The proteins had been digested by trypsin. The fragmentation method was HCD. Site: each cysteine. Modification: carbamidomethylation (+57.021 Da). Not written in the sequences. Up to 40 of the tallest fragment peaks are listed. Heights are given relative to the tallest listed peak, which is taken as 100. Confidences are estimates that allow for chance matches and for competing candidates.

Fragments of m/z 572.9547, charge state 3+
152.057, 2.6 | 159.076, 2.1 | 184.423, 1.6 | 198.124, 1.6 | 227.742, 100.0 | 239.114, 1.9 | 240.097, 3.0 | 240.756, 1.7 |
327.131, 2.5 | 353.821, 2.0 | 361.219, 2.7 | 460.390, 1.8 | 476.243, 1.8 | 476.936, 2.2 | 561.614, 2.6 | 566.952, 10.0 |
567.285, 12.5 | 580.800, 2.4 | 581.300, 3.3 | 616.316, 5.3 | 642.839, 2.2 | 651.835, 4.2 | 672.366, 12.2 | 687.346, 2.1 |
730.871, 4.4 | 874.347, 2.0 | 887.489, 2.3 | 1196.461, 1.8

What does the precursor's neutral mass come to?
1715.842 Da. Working: subtract the proton mass 1.00728 from the m/z, then multiply by 3.

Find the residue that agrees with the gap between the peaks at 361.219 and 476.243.
The gap is 115.024, which matches aspartate (D), residue mass 115.027.

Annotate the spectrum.
361.219 (y3), 476.243 (y4), 672.366 (y6), 887.489 (y8), 580.800 (y11++), 616.316 (y12++), 651.835 (y13++), 687.346 (y14++), 730.871 (y15++), 642.839 (y13-H2O++), 239.114 (b2-H2O), 240.097 (b2-NH3), 327.131 (b3-NH3), 566.952 (prec-H2O+++), 567.285 (prec-NH3+++), 581.300 (y11++ isotope)

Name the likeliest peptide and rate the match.
QQSAAASADSKPVDVSR, 99%

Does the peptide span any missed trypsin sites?
No site was missed.